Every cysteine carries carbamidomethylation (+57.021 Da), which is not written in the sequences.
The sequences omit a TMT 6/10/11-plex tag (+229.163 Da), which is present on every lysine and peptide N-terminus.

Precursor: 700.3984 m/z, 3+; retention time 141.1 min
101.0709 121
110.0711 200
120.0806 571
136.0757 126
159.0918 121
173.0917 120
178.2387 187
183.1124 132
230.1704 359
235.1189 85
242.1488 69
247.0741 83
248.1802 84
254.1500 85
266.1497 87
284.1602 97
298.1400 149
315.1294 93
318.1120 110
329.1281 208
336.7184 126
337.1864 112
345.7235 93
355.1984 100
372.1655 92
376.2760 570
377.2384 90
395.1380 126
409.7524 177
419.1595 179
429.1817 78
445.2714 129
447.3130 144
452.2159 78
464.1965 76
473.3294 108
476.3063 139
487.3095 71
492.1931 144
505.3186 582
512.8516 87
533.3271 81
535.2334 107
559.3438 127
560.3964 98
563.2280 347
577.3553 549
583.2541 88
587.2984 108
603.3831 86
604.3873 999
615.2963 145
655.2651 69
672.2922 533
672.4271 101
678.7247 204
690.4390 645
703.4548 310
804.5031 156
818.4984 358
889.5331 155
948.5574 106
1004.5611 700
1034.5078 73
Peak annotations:
ion	m/z
Q immonium	101.0709
F immonium	120.0806
cleaved tag	230.1704
int(IQ)	242.1488
int(QAD)	315.1294
y1	376.2760
b1	377.2384
b2	476.3063
y2-H2O	487.3095
y2	505.3186
b3-H2O	559.3438
b3	577.3553
y3	604.3873
b4-H2O	672.4271
b4	690.4390
y4	703.4548
y5	804.5031
b5	818.4984
b6	889.5331
y7	948.5574
b7	1004.5611
Possible identities: {"FVTIQADFGSTVVEK": "99%"}
PTMs: only the fixed ones
Molecular formula: C91[13C]8H157N19[15N]2O28
Monoisotopic mass: 2098.1716 Da
Error: +0.8 ppm
Matched intensity: 55%
Backbone bonds with an ion: 13 of 14
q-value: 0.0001
Organism: Felis catus
Observed mass: 2098.173 Da
Residues the ladder does not order: G9-S10

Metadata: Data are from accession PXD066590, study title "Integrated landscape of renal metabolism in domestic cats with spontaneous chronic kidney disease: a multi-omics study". organism=Felis catus. Recorded for this sample: material: kidney medulla. The proteins had been digested by trypsin. The spectra were recorded on Orbitrap Fusion Lumos.